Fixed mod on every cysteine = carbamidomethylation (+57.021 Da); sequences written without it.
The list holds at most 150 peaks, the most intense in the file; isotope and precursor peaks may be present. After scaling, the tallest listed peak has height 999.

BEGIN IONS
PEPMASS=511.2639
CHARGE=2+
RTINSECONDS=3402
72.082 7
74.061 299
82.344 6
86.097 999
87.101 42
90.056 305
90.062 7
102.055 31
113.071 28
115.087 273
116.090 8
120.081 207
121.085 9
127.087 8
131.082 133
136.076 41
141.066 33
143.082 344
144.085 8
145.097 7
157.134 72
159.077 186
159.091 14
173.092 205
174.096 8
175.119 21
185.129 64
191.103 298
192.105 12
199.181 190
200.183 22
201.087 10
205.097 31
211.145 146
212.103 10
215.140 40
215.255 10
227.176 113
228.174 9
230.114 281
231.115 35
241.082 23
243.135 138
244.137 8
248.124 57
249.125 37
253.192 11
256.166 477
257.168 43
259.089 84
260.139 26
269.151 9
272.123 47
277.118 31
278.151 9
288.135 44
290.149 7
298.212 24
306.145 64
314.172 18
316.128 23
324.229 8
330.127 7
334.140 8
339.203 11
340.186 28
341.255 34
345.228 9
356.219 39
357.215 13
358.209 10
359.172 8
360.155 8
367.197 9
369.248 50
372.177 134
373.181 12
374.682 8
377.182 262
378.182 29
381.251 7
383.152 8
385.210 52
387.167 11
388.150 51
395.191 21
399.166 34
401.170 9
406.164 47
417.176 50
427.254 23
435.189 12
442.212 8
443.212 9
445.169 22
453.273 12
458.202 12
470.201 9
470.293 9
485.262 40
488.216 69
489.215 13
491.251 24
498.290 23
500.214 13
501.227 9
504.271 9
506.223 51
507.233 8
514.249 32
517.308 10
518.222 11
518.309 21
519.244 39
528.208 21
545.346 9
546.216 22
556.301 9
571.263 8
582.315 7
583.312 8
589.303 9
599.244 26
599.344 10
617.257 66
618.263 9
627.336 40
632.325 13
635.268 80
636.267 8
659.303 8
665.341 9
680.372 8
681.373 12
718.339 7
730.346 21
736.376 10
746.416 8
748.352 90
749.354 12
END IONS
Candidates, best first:
1) AALLEEFGTA, probability 99%
Modifications: none
Chemical formula: C46H72N10O16
Explained intensity: 82%
From protein: Integration host factor-like protein (Partial) putative coiled-coil domain (FRAAL5232, Q0RF83)
Position in protein: 103-112
Observed mass: 1020.513 Da
Ions assigned:
- immonium L/I, 86.10
- b3, 256.17
- b2, 143.08
- y1, 90.06
- immonium T, 74.06
- y2, 191.10
- y3-18, 230.11
- a2, 115.09
- y4-18, 377.18
- immonium F, 120.08
- y2-18, 173.09
- internal LL-28, 199.18
- internal GT, 159.08
- internal LE, 243.14
- internal LEE, 372.18
- internal GT-28, 131.08
- internal LL, 227.18
- y7-18, 748.35
- y6-18, 635.27
- internal AL-28, 157.13
- internal AL, 185.13
- internal FGT, 306.15
- y3, 248.12
- y5-18, 506.22
- internal EEF-18, 388.15
- b4, 369.25
- internal EEF, 406.16
- internal FGT-18, 288.14
- b3 isotope, 257.17
- immonium L/I isotope, 87.10
- internal LE-28, 215.14
- internal LLEE, 485.26
- b6, 627.34
- internal LLE, 356.22
- internal LEEF, 519.24
- internal EF-28, 249.13
- y3-18 isotope, 231.12
- a4, 341.26
- internal GT-18, 141.07
- internal FG, 205.10
- internal EF, 277.12
- immonium E, 102.06
- y4-18 isotope, 378.18
- internal ALL, 298.21
- internal EFG-18, 316.13
- b5, 498.29
- internal ALLE, 427.25
- internal LL-28 isotope, 200.18
- y4, 395.19
- y7-18 isotope, 749.35
- internal LEE isotope, 373.18
- y2 isotope, 192.11
- internal EFGT, 435.19
- a6, 599.34
- immonium F isotope, 121.09
- a3, 228.17
- y2-18 isotope, 174.10
- internal EFG, 334.14
- y6-18 isotope, 636.27
- b2 isotope, 144.09
- a2 isotope, 116.09
- internal LE isotope, 244.14

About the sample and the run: Sample: Frankia alni ACN14a. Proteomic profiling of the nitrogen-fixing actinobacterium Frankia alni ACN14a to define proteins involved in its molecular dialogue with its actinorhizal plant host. Experimental condition: strain: ACN14a. Digest: trypsin. Instrument for these spectra: Q Exactive.